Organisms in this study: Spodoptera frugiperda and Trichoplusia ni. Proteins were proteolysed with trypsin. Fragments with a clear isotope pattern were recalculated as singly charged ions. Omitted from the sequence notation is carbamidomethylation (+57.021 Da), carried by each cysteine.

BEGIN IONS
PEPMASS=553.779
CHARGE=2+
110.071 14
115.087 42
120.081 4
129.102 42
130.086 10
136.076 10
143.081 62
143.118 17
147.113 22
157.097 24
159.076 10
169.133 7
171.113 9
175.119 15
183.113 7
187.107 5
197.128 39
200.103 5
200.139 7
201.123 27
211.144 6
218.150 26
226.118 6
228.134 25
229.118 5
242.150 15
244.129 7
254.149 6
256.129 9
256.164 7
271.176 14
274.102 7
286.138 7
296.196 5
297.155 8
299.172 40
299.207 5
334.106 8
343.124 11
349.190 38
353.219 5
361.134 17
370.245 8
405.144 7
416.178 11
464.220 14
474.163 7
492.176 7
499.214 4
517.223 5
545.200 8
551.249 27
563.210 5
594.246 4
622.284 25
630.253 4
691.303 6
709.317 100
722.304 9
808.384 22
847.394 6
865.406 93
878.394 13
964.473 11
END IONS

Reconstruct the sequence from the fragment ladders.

The precursor ion (m/z 553.779, charge 2+) has a neutral mass of 1105.543 Da.

y series, read from the C-terminus, starting from water plus a proton (19.018):
y1 147.113: +128.095 = K
y2 218.150: +71.037 = A
y3 349.190: +131.040 = M
y4 464.220: +115.030 = D
y5 551.249: +87.029 = S
y6 622.284: +71.035 = A
y7 709.317: +87.033 = S
y8 808.384: +99.067 = V
y9 865.406: +57.022 = G
y10 964.473: +99.067 = V
Gap from the last y ion to MH+: 142.08 = a gap consistent with A + A

Here is the b series, read from the N-terminus and starting from a proton (1.007):
b2 143.081: +142.074 = a gap consistent with A + A
b3 242.150: +99.069 = V
b4 299.172: +57.022 = G

So far the sequence reads [142.074]VGVSASDMAK, with masses in place of the unread parts.

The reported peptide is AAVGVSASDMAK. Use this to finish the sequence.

The gap of 142.074 is AA, calculated 142.074.
Its calculated mass is 1105.544 Da, and the precursor gives 1105.543.

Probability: 99%
Peak labels: 147.113: y1, 218.150: y2, 349.190: y3, 464.220: y4, 551.249: y5, 622.284: y6, 709.317: y7, 808.384: y8, 865.406: y9, 964.473: y10, 143.081: b2, 242.150: b3, 299.172: b4, 129.102: y1-H2O, 130.086: y1-NH3, 200.139: y2-H2O, 201.123: y2-NH3, 691.303: y7-H2O, 847.394: y9-H2O, 115.087: a2, 271.176: a4, 143.118: int(AV-CO), 157.097: int(VG), 159.076: int(SA), 171.113: int(AV), 187.107: int(VS), 226.118: int(GVS-H2O), 228.134: int(AVG), 244.129: int(GVS), 256.164: int(VGV), 274.102: int(ASD), 334.106: int(SDM), 361.134: int(SASD), 405.144: int(ASDM)